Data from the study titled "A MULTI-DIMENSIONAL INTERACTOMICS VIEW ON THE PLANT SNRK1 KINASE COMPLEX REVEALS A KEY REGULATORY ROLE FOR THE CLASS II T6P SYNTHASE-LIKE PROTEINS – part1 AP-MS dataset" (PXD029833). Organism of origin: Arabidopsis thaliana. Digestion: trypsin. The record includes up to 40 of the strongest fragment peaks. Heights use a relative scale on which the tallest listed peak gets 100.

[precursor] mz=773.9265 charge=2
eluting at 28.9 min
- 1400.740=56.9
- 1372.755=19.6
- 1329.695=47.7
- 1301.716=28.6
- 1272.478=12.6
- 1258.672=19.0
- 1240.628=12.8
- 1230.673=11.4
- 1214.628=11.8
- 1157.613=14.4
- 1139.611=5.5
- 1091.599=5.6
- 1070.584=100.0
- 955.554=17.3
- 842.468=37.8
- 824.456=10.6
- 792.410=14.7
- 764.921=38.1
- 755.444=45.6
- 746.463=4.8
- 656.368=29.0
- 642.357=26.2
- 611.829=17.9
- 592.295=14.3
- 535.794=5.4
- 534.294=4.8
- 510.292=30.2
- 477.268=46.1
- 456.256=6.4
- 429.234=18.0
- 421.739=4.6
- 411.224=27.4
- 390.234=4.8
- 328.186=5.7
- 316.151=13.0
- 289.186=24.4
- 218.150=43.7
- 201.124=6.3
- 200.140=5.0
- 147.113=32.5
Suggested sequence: GRLESVLSLDSTAAK [99%]
Mods: none
Molecular formula: C65H115N19O24
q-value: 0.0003
Specificity: one end was not made by the enzyme
Residues the ladder does not order: G1-E4, S5-V6
What each peak is: {"147.113": "y1", "200.140": "y2-H2O", "201.124": "y2-NH3", "218.150": "y2", "289.186": "y3", "316.151": "internal ESV", "390.234": "y4", "421.739": "b8++", "429.234": "internal LESV", "456.256": "b4", "477.268": "y5", "535.794": "b10++", "592.295": "y6", "642.357": "b6", "755.444": "b7", "764.921": "prec-H2O++", "792.410": "y8", "824.456": "b8-H2O", "842.468": "b8", "955.554": "b9", "1070.584": "b10", "1091.599": "y11", "1139.611": "b11-H2O", "1157.613": "b11", "1230.673": "a12", "1258.672": "b12", "1329.695": "b13", "1400.740": "b14"}